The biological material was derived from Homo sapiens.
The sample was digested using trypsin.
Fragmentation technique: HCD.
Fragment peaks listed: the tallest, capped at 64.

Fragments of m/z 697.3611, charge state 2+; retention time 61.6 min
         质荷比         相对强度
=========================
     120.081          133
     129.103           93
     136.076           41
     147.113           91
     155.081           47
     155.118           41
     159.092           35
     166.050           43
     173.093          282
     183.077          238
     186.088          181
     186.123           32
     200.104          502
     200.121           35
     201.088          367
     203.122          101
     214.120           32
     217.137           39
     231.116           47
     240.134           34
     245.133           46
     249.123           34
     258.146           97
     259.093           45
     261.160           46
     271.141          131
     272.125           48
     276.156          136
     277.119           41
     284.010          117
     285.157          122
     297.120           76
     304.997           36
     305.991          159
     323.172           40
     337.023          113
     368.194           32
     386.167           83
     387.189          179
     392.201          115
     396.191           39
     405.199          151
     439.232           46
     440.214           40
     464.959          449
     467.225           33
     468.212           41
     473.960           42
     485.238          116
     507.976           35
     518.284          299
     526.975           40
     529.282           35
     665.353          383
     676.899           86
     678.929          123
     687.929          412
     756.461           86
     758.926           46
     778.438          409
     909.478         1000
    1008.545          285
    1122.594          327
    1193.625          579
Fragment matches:
- 147.113: y1 +K
- 276.156: y2 +E
- 405.199: y3 +E
- 518.284: y4 +L
- 665.353: y5 +F
- 778.438: y6 +L
- 909.478: y7 +M
- 1008.545: y8 +V
- 1122.594: y9 +N
- 1193.625: y10 +A
- 201.088: b2 +AQ(+0.98)
- 272.125: b3 +A
- 386.167: b4 +N
- 485.238: b5 +V
- 129.103: y1-H2O
- 258.146: y2-H2O
- 387.189: y3-H2O
- 183.077: b2-H2O
- 467.225: b5-H2O
- 468.212: b5-NH3
- 173.093: a2
- 186.088: int(AN)
- 186.123: int(NV-CO)
- 203.122: int(VM-CO)
- 214.120: int(NV)
- 217.137: int(ML-CO)
- 231.116: int(VM)
- 245.133: int(ML)
- 259.093: int(EE)
- 261.160: int(LF)
- 285.157: int(ANV)
- 392.201: int(MLF)
- 120.081: imm(F)
Peptide matches:
1) AQ(+0.98)ANVMLFLEEK [0.99]
Mods: deamidation on Q2 | Molecular formula: C62H100N14O20S | Monoisotopic mass: 1392.6959 Da | Precursor mass error: +8.4 ppm | Explained intensity: 67% | Measured neutral mass: 1392.708 Da | Residues the ladder does not order: A1-Q2